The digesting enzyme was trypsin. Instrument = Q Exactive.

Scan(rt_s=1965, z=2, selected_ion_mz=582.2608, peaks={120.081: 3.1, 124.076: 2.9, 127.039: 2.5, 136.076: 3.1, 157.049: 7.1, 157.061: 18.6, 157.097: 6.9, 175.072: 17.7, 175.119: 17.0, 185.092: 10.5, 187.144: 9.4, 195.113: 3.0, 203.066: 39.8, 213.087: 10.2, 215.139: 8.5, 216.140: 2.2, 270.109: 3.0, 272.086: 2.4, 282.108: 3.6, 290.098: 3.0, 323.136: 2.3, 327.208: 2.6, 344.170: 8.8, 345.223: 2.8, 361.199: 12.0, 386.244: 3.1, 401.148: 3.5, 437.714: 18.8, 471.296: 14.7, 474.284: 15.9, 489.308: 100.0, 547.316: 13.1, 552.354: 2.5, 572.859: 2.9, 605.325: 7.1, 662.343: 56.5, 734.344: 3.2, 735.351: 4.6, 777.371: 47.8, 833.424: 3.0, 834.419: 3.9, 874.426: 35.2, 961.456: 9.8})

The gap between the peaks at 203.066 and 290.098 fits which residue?
A gap of 87.032 fits serine (S), residue mass 87.032.

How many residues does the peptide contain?
Number of residues: 10.

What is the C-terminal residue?
Arginine, symbol R.

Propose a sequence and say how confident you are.
SDSPDGMIWR
Estimated probability: 0.99

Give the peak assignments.
175.119: y1 +R, 361.199: y2 +W, 474.284: y3 +I, 605.325: y4 +M, 662.343: y5 +G, 777.371: y6 +D, 874.426: y7 +P, 437.714: y7^2, 961.456: y8 +S, 203.066: b2 +SD, 290.098: b3 +S, 344.170: y2-NH3, 272.086: b3-H2O, 175.072: a2, 157.097: SP-CO internal, 185.092: SP internal, 213.087: PD internal, 270.109: PDG internal, 401.148: PDGM internal

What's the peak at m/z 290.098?
m/z 290.098: b3, the first 3 residues (SDS), charge 1+.

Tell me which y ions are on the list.
y1, y2, y3, y4, y5, y6, y7 and y8.

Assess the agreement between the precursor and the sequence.
Calc. m/z 582.2611, error -0.6 ppm.

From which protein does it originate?
SMP-30/Gluconolactonase/LRE-like region domain-containing protein (AFUA_8G01980, Q4WBE2, Aspergillus fumigatus), residues 261 to 270.